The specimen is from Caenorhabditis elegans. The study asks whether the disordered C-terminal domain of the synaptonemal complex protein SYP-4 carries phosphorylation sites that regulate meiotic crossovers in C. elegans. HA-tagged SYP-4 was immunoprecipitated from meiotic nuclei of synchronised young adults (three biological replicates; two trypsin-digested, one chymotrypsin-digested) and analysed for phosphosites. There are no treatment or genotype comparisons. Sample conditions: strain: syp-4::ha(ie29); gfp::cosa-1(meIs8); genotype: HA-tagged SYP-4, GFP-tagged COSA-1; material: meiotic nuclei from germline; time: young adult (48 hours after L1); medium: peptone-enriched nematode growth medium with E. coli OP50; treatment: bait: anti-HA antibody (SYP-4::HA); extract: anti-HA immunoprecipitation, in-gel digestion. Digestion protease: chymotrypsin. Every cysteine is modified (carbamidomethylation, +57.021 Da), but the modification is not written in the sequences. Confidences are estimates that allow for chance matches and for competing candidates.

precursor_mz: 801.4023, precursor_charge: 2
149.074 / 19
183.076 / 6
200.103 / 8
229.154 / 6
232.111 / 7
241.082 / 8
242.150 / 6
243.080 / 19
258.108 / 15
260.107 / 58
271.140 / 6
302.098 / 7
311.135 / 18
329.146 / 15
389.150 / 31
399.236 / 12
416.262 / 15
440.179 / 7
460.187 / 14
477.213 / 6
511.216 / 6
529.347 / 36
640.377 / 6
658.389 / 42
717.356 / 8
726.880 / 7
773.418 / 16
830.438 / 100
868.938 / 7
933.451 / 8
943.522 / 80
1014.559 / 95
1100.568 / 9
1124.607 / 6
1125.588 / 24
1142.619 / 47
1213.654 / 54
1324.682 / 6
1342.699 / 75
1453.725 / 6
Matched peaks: y3 +RQL 416.26, y4 +I 529.35, y5 +E 658.39, y6 +D 773.42, y7 +G 830.44, y8 +L 943.52, y9 +A 1014.56, y10 +Q 1142.62, y11 +A 1213.65, y12 +E 1342.70, b2 +MQ 260.11, b3 +E 389.15, b4 +A 460.19, y2-H2O 242.15, y3-NH3 399.24, y5-H2O 640.38, y10-H2O 1124.61, y10-NH3 1125.59, y12-H2O 1324.68, y13-NH3 1453.73, y13-H2O 2+ 726.88, b2-NH3 243.08, a2 232.11, AQ internal 200.10, QE internal 258.11, AQA internal 271.14, GDE internal 302.10, QEA-H2O internal 311.14, QEA internal 329.15
Likeliest peptide: MQEAQALGDEIRQL
Posterior probability: 99%
Modifications: none | Formula: C66H112N20O24S | Calculated monoisotopic mass: 1600.7879 Da | Mass error: +1.3 ppm | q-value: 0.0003 | Source protein: Isoform a of Histidine--tRNA ligase (hars-1, P34183-2) | Protein positions: 14-27 | Residues whose order the peaks leave open: M1-Q2, R12-L14